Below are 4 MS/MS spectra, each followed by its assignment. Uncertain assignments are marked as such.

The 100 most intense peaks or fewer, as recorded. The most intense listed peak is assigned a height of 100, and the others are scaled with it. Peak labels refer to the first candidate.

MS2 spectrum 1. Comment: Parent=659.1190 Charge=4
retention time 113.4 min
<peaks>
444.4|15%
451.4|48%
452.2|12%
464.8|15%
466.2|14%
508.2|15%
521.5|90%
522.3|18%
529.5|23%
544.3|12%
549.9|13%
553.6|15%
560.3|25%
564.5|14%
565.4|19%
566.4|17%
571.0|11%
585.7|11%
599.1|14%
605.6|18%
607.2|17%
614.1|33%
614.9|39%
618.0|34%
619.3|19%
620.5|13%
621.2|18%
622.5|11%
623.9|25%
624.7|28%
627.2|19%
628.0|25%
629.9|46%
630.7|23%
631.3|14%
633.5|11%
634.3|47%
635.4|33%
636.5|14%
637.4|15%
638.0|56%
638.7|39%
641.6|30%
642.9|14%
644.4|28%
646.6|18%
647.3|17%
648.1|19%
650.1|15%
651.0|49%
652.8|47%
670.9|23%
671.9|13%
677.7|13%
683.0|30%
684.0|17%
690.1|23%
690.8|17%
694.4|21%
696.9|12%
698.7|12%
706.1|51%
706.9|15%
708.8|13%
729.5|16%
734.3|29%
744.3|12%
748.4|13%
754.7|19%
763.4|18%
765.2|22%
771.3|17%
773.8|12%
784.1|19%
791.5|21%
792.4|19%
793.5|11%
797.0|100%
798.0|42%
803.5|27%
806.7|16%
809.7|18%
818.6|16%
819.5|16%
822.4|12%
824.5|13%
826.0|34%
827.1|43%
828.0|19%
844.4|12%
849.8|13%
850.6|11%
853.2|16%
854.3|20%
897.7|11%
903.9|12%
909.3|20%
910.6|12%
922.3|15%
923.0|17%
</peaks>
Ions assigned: none made
Match: no confident match

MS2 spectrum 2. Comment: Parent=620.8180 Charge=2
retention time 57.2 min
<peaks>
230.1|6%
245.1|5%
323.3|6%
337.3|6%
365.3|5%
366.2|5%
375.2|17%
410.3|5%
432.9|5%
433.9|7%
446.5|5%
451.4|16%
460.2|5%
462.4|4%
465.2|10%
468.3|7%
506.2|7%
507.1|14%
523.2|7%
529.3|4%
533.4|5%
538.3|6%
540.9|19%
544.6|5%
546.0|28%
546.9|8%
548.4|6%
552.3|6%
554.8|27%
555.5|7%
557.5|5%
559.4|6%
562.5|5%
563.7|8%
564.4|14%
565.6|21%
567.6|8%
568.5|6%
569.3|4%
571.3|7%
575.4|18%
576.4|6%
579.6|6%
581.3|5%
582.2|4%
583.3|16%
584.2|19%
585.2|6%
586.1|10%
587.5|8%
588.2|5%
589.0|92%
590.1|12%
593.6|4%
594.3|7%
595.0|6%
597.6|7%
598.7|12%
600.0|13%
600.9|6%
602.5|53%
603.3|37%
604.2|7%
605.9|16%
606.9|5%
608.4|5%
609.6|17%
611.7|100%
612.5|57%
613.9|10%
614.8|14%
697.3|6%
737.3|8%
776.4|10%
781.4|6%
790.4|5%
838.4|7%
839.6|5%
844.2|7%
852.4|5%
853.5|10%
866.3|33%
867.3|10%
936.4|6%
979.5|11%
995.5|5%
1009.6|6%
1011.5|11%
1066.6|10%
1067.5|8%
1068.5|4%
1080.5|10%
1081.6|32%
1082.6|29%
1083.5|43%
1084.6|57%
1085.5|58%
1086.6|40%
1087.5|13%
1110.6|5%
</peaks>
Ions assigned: precursor-H2O++ 611.7, b5 866.3, y3 375.2, b6 979.5, b5 isotope 867.3, y7 776.4, b7 1066.6, b1 465.2, b7 isotope 1067.5, b4 737.3, b2 552.3, y2-NH3 245.1, a3 581.3
Match: (tmtpro)-C(cam)SGQELSR, probability 0.75

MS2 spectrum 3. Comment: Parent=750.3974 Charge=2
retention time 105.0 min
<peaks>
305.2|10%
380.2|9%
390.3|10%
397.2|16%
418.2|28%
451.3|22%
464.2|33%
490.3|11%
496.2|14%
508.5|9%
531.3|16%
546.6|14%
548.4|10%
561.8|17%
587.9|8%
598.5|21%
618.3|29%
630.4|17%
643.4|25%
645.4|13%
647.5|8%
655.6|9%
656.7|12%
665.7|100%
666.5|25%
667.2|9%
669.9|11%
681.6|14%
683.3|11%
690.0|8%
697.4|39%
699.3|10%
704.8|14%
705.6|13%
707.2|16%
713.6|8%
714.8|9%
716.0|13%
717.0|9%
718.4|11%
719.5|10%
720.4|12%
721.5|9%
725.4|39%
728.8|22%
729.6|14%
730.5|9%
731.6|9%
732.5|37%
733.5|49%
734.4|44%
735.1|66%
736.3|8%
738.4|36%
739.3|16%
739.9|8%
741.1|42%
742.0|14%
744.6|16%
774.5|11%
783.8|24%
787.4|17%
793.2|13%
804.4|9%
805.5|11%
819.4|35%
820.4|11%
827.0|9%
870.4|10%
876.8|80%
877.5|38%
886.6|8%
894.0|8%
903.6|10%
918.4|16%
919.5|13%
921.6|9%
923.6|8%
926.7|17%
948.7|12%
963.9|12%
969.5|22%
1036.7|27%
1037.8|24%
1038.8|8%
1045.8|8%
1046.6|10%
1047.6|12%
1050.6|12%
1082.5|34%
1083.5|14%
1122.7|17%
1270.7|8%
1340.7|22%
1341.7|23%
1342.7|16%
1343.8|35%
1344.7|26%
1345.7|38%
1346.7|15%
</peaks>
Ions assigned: precursor-H2O++ 741.1, y8 1082.5, y3 464.2, b1 418.2, b6 1036.7, y7 969.5, b3 630.4, y5 707.2, b2 531.3, y8 isotope 1083.5, y6 870.4, b5-H2O 903.6, a1 390.3, b5 921.6, y5-NH3 690.0
Match: (tmtpro)-LIVYQDC(cam)ER, probability 0.70

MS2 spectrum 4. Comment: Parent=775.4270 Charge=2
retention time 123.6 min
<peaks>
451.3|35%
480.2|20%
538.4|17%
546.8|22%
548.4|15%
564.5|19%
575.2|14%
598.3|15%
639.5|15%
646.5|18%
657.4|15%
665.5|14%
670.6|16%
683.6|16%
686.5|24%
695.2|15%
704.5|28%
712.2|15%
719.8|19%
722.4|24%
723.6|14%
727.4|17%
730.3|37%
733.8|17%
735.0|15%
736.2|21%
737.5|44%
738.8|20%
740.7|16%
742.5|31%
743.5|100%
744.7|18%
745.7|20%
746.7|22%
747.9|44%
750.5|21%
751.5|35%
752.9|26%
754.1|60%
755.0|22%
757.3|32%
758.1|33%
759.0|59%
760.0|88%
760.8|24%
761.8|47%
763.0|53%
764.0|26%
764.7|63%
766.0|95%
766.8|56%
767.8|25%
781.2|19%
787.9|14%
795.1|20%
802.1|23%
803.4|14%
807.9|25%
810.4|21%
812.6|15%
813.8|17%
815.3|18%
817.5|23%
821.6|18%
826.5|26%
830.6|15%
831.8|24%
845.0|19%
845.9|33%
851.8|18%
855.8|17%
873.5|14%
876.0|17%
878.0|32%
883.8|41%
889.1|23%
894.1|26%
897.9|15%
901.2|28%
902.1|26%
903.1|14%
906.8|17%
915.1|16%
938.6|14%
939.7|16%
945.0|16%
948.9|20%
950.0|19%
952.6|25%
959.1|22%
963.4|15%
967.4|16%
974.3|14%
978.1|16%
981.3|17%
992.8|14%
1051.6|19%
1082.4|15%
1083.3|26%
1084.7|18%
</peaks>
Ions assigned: none made
Match: none found

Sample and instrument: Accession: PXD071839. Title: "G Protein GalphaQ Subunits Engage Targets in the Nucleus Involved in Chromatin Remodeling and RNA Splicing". The sample is from Homo sapiens. Proximity labeling screen to identify signaling partners of the G protein alpha subunit Galphaq in HEK293A cells using TurboID fused to wild-type or constitutively active (Q209L) Galphaq, with a plasma membrane-targeted TurboID-CaaX as a non-specific control, each in triplicate. Biotinylated proteins were captured by streptavidin and quantified by TMT10plex multiplexed LC-MS/MS. Conditions of this sample: strain: HEK293A; material: cells; extract: streptavidin pulldown of biotinylated proteins; multiplexed conditions: Galphaq(Q209L)-TurboID, Galphaq(wild type)-TurboID, TurboID-CaaX control. Digestion enzyme: trypsin. MS/MS on Orbitrap Fusion, fragmentation by CID. Fragment tolerance: 0.5 m/z.